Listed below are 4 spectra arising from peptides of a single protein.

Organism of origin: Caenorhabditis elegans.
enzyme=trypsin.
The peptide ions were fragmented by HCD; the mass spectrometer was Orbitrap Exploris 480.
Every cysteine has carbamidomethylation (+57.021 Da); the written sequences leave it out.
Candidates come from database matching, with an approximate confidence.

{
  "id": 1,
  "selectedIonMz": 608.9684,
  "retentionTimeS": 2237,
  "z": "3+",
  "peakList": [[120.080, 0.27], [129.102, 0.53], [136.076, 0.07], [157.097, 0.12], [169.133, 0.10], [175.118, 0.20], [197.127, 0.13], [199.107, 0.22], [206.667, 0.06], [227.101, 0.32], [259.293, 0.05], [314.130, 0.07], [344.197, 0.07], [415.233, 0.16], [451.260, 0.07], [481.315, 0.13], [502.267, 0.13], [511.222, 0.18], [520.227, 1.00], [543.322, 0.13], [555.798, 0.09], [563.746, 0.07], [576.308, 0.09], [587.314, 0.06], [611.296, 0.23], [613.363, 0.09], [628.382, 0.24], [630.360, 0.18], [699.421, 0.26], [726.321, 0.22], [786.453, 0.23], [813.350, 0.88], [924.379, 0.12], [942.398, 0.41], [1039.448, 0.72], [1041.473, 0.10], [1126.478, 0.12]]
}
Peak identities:
  520.227 y8(2+)
  813.350 y6
  1039.448 y8
  129.102 a2
  942.398 y7
  227.101 internal-PE
  120.080 imm. F
  699.421 b7
  628.382 b6
  786.453 b8
  611.296 y4
  726.321 y5
  199.107 internal-PE-CO
  175.118 y1
  511.222 y8-H2O(2+)
  415.233 internal-PVFA
  502.267 internal-PVFAS
  197.127 internal-PV
  481.315 b5
  1126.478 y9
  157.097 b2
  924.379 y7-H2O
  169.133 internal-PV-CO
  136.076 imm. Y
  563.746 y9(2+)
  344.197 internal-PVF
  451.260 y3
Interpretation: GVKPVFASPESDCYLR
Chance of being right: 99%

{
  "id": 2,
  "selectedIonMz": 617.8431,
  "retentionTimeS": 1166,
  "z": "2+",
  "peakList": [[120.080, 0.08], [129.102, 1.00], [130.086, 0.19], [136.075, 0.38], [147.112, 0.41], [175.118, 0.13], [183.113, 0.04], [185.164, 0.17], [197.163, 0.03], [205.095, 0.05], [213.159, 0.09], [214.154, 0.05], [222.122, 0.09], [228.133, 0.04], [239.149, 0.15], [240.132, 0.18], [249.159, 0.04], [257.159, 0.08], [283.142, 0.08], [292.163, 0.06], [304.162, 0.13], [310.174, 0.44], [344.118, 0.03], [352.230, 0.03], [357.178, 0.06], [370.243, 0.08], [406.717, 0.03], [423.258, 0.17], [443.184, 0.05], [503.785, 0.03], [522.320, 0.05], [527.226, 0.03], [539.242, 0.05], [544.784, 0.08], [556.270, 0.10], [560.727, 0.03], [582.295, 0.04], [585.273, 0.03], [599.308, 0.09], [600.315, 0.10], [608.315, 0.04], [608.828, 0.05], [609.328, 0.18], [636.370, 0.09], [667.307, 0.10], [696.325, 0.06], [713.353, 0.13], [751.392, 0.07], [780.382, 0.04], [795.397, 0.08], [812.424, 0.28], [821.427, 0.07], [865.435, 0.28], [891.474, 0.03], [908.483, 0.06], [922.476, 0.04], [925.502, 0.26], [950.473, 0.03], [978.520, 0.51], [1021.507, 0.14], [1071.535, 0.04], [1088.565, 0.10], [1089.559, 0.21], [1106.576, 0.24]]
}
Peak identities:
  129.102 y1-H2O
  978.520 y8
  310.174 y2
  147.112 y1
  136.075 imm. Y
  865.435 y7
  812.424 b7
  925.502 b8
  1106.576 y9
  1089.559 y9-NH3
  130.086 y1-NH3
  609.328 precursor-NH3(2+)
  240.132 b2-NH3
  423.258 y3
  185.164 internal-VL-CO
  239.149 b2-H2O
  713.353 b6
  1088.565 b9
  636.370 y5
  599.308 b5
  213.159 internal-VL
  257.159 b2
  370.243 b3
  544.784 b9(2+)
  795.397 b7-NH3
  751.392 y6
  292.163 y2-H2O
  357.178 b6(2+)
  908.483 b8-NH3
  696.325 b6-NH3
  608.828 precursor-H2O(2+)
  522.320 y4
  443.184 internal-NDNV
  1071.535 b9-NH3
  228.133 internal-IN
  406.717 b7(2+)
  352.230 b3-H2O
  344.118 internal-NDN
Interpretation: KQINDNVLYK
Chance of being right: 99%

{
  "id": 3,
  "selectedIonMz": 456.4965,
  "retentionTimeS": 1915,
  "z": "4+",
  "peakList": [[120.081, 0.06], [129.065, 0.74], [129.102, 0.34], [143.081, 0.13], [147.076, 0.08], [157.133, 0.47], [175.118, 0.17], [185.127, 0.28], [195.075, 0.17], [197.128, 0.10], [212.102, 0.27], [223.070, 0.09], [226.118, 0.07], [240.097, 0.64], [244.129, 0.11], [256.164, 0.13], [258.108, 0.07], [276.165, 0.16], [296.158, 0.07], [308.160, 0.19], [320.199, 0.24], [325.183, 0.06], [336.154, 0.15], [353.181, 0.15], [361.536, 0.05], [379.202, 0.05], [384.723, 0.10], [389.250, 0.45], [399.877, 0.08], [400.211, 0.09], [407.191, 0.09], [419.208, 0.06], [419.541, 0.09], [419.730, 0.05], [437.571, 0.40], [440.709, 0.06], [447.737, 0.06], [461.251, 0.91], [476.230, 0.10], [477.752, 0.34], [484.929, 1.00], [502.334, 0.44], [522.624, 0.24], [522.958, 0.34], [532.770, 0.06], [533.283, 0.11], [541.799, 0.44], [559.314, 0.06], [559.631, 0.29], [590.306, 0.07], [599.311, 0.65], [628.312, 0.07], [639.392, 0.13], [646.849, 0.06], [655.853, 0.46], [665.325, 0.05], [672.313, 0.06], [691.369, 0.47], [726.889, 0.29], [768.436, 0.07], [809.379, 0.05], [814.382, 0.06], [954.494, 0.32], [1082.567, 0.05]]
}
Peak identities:
  484.929 y13(3+)
  461.251 y12(3+)
  599.311 y10(2+)
  240.097 b2-H2O
  691.369 y12(2+)
  157.133 internal-LA-CO
  655.853 y11(2+)
  389.250 y3
  502.334 y4
  541.799 y9(2+)
  437.571 y11(3+)
  477.752 y8(2+)
  522.958 y14(3+) iso1
  954.494 y8
  726.889 y13(2+)
  185.127 internal-LA
  522.624 y14(3+)
  320.199 y5(2+)
  175.118 y1
  276.165 y2
  353.181 b3-H2O
  256.164 internal-LAA
  639.392 y5
  143.081 internal-AA
  533.283 y9-NH3(2+)
  244.129 internal-DK
  384.723 y6(2+)
  400.211 y10(3+) iso1
  399.877 y10(3+)
  258.108 b2
  768.436 y6
  590.306 y10-H2O(2+)
  646.849 y11-H2O(2+)
  361.536 y9(3+)
Interpretation: EQLAALDKGEEHLITR
Chance of being right: 99%

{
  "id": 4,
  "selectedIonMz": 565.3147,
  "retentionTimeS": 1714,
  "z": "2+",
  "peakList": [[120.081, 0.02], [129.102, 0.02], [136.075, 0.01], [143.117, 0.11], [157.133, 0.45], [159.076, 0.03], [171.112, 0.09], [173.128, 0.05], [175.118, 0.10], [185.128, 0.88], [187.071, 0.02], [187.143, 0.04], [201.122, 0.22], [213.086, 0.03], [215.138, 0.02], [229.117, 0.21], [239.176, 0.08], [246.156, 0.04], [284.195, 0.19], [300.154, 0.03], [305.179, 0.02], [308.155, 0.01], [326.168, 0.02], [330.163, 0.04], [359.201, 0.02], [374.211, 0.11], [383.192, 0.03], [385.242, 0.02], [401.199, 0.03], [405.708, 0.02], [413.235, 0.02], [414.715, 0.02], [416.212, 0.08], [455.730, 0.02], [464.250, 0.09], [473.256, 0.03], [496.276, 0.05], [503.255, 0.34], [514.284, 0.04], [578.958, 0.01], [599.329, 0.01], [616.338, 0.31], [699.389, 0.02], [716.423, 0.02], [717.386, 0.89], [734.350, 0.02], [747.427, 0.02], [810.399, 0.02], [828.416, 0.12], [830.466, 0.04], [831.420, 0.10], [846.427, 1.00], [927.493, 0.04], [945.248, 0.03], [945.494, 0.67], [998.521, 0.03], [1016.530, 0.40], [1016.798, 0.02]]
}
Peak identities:
  846.427 y7
  717.386 y6
  185.128 b2
  945.494 y8
  157.133 a2
  1016.530 y9
  503.255 y4
  616.338 y5
  201.122 internal-VE-CO
  229.117 internal-VE
  284.195 b3
  828.416 y7-H2O
  374.211 y3
  143.117 internal-AV-CO
  175.118 y1
  464.250 y8-H2O(2+)
  171.112 internal-AV
  496.276 b5-H2O
  246.156 y2
  927.493 y8-H2O
  514.284 b5
  330.163 internal-VET
  187.143 internal-TI-CO
  300.154 internal-AVE
  998.521 y9-H2O
  401.199 internal-AVET
  473.256 y8(2+)
  385.242 a4
  215.138 internal-TI
  413.235 b4
  414.715 y7-H2O(2+)
  359.201 y6(2+)
Interpretation: IAVETIEQAR
Chance of being right: 99%

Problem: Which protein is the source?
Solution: 26S proteasome non-ATPase regulatory subunit 3 (rpn-3, Q04908).

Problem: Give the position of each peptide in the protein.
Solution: EQLAALDKGEEHLITR (41-56), KQINDNVLYK (66-75), GVKPVFASPESDCYLR (121-136), IAVETIEQAR (474-483).

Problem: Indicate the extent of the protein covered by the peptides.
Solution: They cover 10% of the protein, 52 of its 504 residues.